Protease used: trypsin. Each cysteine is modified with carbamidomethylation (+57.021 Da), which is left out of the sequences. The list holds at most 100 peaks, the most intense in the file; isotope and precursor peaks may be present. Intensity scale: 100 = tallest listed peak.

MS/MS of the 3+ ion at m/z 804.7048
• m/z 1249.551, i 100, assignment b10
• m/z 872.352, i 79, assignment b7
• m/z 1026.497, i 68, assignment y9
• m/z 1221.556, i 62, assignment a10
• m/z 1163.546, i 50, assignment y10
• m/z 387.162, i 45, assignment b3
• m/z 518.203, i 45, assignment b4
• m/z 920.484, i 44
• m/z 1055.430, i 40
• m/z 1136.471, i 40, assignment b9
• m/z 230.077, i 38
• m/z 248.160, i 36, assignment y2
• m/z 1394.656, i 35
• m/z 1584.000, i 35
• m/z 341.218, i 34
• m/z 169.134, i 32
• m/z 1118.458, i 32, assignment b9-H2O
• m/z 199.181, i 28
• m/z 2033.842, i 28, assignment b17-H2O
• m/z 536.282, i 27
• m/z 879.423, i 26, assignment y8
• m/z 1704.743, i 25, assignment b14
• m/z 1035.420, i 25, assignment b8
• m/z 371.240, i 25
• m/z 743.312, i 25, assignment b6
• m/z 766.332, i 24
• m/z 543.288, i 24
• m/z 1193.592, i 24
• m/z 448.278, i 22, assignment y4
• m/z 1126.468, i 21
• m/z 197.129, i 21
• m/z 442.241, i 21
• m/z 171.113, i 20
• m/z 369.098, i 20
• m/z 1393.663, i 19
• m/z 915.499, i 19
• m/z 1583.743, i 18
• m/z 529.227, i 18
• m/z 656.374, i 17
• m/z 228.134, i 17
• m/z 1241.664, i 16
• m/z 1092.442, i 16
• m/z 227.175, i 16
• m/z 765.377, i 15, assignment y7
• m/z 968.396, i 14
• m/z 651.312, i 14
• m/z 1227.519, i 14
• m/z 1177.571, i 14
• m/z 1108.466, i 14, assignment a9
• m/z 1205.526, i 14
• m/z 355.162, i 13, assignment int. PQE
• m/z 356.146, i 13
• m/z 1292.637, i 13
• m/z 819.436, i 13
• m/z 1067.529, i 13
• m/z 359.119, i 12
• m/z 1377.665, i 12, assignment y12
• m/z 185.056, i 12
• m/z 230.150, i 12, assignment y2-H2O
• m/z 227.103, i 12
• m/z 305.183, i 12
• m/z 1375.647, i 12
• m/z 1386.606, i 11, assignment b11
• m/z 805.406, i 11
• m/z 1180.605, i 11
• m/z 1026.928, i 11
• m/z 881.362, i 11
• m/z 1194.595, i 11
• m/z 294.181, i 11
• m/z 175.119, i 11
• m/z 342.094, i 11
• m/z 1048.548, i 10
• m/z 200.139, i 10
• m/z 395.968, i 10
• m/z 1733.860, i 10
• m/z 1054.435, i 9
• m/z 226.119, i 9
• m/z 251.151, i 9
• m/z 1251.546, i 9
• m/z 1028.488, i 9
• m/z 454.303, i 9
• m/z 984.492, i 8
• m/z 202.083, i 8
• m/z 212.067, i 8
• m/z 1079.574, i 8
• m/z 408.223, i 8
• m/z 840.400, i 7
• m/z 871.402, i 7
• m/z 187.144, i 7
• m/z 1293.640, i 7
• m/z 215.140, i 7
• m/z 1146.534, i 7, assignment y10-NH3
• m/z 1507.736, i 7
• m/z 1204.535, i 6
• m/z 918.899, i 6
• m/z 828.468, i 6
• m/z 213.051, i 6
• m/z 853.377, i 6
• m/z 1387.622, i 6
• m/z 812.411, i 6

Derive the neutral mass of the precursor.
2411.093 Da, the result of (m/z minus 1.00728) times 3.

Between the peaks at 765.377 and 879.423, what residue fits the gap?
Observed 114.046, residue mass 114.043, matched to asparagine (N).

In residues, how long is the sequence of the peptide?
Length: 20 residues.

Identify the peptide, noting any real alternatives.
RDDMPQEYTLHFNGMESLTK
Chance of being right: 99%
Probable second peptide in the scan: AVDNEPVYNQTHINLITDEQTYLTHGTK (4+), giving 171.113 b2, 305.183 y3, 442.241 y4, 529.227 b5, 543.288 y5, 656.374 y6, 819.436 y7, 920.484 y8, 1048.548 y9, 1393.663 y12, 1733.860 y15